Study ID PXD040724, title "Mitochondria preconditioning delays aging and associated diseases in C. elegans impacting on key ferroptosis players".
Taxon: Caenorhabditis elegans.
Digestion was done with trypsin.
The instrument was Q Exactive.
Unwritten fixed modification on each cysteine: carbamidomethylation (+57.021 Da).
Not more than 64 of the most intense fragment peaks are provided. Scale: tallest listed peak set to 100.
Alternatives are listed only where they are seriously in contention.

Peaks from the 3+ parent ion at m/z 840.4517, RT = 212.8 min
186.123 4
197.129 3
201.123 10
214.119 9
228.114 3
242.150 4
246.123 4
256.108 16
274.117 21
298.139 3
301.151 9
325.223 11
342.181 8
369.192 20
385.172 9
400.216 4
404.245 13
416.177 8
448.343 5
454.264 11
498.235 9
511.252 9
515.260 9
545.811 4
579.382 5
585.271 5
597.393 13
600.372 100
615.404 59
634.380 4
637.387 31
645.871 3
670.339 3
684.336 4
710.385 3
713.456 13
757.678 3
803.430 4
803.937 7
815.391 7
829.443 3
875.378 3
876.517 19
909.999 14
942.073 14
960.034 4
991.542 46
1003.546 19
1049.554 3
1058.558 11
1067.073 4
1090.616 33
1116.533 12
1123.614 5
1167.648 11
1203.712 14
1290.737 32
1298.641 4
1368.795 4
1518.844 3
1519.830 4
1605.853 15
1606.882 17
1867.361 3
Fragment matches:
- y3 +KEK, 404.245
- y5 +PV, 600.372
- y6 +I, 713.456
- y7 +Y, 876.517
- y8 +D, 991.542
- y9 +V, 1090.616
- y9 2+, 545.811
- y10 +L, 1203.712
- y11 +S, 1290.737
- y11 2+, 645.871
- y13 +DI, 1518.844
- y14 +S, 1605.853
- y14 2+, 803.430
- y16 2+ +NV, 909.999
- y19 2+ +QSV, 1067.073
- y20 2+ +L, 1123.614
- b2 +WS, 274.117
- b4 +LQ, 515.260
- b7 +SVN, 815.391
- b10 +VSD, 1116.533
- y19-NH3 2+, 1058.558
- b2-H2O, 256.108
- b3-H2O, 369.192
- b4-NH3, 498.235
- b5-NH3, 585.271
- b6-NH3, 684.336
- b12-H2O, 1298.641
- a2, 246.123
- internal VN-CO, 186.123
- internal PV, 197.129
- internal SL, 201.123
- internal VN, 214.119
- internal LQ, 242.150
- internal SVN, 301.151
- internal PVK, 325.223
- internal SVNV, 400.216
- internal NVSD, 416.177
- internal PVKE, 454.264
- y14 2+ isotope, 803.937
Ranking:
#1 WSLQSVNVSDISLVDYIPVKEK (prob. 99%)
Modifications: none
Calculated mass: 2518.3319 Da
Matched intensity: 68%
Cleavages seen: 16 of 21
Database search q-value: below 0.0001
Order not fixed by the main ion series: W1-S2, S5-V6, P18-V19, K20-K22